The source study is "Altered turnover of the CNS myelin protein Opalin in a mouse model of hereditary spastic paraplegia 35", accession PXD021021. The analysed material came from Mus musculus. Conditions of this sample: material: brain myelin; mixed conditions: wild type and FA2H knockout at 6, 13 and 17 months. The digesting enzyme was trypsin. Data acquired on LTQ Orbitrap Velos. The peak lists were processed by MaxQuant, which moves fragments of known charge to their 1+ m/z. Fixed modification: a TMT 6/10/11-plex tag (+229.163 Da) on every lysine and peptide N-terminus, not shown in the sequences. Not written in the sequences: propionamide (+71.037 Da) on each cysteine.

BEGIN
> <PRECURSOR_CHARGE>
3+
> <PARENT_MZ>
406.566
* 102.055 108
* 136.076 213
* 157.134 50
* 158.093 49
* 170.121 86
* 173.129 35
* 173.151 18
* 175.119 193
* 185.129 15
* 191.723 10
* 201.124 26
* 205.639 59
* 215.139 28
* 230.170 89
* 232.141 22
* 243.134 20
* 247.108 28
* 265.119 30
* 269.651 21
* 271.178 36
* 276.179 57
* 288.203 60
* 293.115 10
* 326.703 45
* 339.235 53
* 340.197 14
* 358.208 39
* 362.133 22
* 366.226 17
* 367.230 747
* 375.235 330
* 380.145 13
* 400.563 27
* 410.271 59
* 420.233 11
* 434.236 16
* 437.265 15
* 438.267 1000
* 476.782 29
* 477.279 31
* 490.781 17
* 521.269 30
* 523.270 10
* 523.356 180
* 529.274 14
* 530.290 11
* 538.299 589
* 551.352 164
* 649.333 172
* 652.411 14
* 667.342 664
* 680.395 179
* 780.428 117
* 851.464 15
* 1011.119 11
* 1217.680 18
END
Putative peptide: HALEYSLR, very strong, 99%
Modified residues: only the fixed ones | Molecular formula: C52[13C]4H89N14[15N]O15 | Calculated mass: 1216.6767 Da | Explained intensity: 92% | Species: Mus musculus | Measured neutral mass: 1216.676 Da | Stretches of unproven order: none
Peak annotations: 438.27 is b2, 367.23 is b1, 667.34 is y5, 538.30 is y4, 375.24 is y3, 136.08 is imm. Y, 175.12 is y1, 523.36 is a3, 680.40 is b4, 649.33 is y5-18, 551.35 is b3, 780.43 is y6, 102.06 is imm. E, 230.17 is whole tag, 288.20 is y2, 410.27 is a2, 276.18 is b3(2+), 339.24 is a1, 157.13 is int(AL-28), 158.09 is y1-17, 358.21 is y3-17, 271.18 is y2-17, 173.13 is int(SL-28), 265.12 is int(EY-28), 521.27 is y4-17, 215.14 is int(LE-28), 400.56 is prec-18(3+), 201.12 is int(SL), 362.13 is int(EYS-18), 269.65 is y4(2+), 243.13 is int(LE), 1217.68 is prec, 851.46 is y7, 185.13 is int(AL), 380.15 is int(EYS), 293.12 is int(EY)